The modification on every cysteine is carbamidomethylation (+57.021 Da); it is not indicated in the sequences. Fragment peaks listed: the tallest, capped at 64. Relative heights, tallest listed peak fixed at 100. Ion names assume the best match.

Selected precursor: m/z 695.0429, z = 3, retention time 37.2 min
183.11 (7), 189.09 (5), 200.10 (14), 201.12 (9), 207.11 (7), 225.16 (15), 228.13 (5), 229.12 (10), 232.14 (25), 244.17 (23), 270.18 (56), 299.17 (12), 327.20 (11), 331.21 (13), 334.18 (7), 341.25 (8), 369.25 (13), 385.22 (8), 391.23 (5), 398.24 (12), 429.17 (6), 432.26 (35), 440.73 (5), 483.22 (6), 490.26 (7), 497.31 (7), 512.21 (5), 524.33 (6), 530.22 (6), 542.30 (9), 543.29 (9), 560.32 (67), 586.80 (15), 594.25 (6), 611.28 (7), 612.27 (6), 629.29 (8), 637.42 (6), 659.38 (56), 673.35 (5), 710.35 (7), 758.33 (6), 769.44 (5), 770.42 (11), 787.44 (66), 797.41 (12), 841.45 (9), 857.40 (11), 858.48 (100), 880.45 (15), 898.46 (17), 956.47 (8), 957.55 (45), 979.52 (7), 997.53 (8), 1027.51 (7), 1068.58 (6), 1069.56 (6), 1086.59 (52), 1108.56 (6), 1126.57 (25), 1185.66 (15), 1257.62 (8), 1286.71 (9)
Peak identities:
858.48: y8
560.32: y5
787.44: y7
270.18: b3
659.38: y6
1086.59: y10
957.55: y9
432.26: y4
232.14: y2
1126.57: b12
898.46: b10
880.45: b10-H2O
1185.66: y11
200.10: int AQ
369.25: b4
331.21: y3
299.17: int VAQ
398.24: int VAQV
797.41: b9
327.20: int AVVG
770.42: y7-NH3
229.12: int VE
542.30: y5-H2O
1286.71: y12
841.45: y8-NH3
201.12: int TV
543.29: y5-NH3
997.53: b11
341.25: a4
385.22: y7-H2O++
497.31: b6
979.52: b11-H2O
183.11: int TV-H2O
1068.58: y10-H2O
1069.56: y10-NH3
1108.56: b12-H2O
769.44: y7-H2O
228.13: int QV
Best match: VAVVGAGNETVEVAQVQTVGR
Confidence in the match: firm
Modified residues: none
Formula: C88H151N27O31
Precursor mass error: -0.0 ppm
Intensity explained: 80%
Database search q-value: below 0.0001
Protein match: Uncharacterized protein (CTHT_0054260, G0SBP0)
Protein positions: 1241-1261
Measured neutral mass: 2082.107 Da

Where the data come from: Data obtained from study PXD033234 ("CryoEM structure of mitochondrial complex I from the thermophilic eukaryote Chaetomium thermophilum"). organism=Thermochaetoides thermophila. Recorded for this sample: material: purified mitochondrial complex I. For digestion, trypsin was used. Instrument = Orbitrap Fusion Lumos; fragmentation = HCD.